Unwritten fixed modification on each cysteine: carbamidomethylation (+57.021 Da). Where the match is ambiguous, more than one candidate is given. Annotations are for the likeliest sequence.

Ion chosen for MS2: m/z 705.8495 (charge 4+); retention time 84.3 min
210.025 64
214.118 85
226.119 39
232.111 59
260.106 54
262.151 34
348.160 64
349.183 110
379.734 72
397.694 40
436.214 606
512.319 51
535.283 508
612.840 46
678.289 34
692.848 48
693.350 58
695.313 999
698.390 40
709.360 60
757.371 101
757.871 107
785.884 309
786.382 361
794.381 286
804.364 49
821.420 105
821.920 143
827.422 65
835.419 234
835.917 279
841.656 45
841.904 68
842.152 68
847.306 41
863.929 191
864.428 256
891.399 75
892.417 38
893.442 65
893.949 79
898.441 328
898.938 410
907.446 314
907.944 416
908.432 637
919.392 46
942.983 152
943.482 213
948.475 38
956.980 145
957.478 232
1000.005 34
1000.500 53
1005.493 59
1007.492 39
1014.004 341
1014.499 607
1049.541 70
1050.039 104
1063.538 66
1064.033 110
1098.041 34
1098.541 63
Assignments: 695.31 y6; 908.43 y8; 1014.50 b18 2+ M+1; 436.21 y4; 535.28 y5; 907.94 b16 2+ M+1; 898.94 b16-NH3 2+; 786.38 b13 2+ M+1; 1014.00 b18 2+; 898.44 b16-H2O 2+; 907.45 b16 2+; 785.88 b13 2+; 794.38 y7; 835.92 b14 2+ M+1; 864.43 b15 2+ M+1; 835.42 b14 2+; 957.48 b17 2+ M+1; 863.93 b15 2+; 956.98 b17 2+; 349.18 y3; 1064.03 b19 2+ M+1; 757.87 b12 2+ M+1; 757.37 b12 2+; 214.12 VN internal; 891.40 y8-NH3; 1063.54 b19 2+; 827.42 b7; 348.16 y6 2+; 709.36 b19 3+; 1005.49 b18-NH3 2+; 232.11 VC-CO internal; 693.35 b11 2+ M+1; 260.11 VC internal; 512.32 b4; 692.85 b11 2+; 612.84 b10 2+; 397.69 y7 2+; 1007.49 y9; 948.48 b17-NH3 2+; 262.15 y2; 678.29 y6-NH3
Top hit: RLLEGEEQRLCEGVGSVNVCVSSSR [99%]
Mods: only the fixed ones; Chemical formula: C113H194N38O42S2; Monoisotopic mass: 2819.3654 Da; Precursor mass error: +1.2 ppm; Explained intensity: 84%; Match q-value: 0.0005; From protein: Keratin, type II cuticular Hb6 (KRT86, O43790); Neutral mass: 2819.369 Da

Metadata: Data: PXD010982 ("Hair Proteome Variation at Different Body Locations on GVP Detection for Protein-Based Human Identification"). Source species: Homo sapiens. The study examines how the hair proteome varies between body locations (head, arm, pubic) and whether this affects detection of genetically variant peptides used for protein-based human identification. Single one-inch hairs from three individuals, four replicate hairs per body location, were analysed by bottom-up proteomics, including one replicate set prepared by protein/DNA co-extraction. Single hairs solubilised by ultrasonication in DTT/ammonium bicarbonate/sodium dodecanoate, alkylated, detergent removed by ethyl acetate extraction, spin-filter concentrated, trypsin digested; nano-LC C18 107-min gradient, Q Exactive Plus, positive mode, data-dependent top-10 HCD. The enzyme used for digestion was trypsin. The data were collected using HCD fragmentation.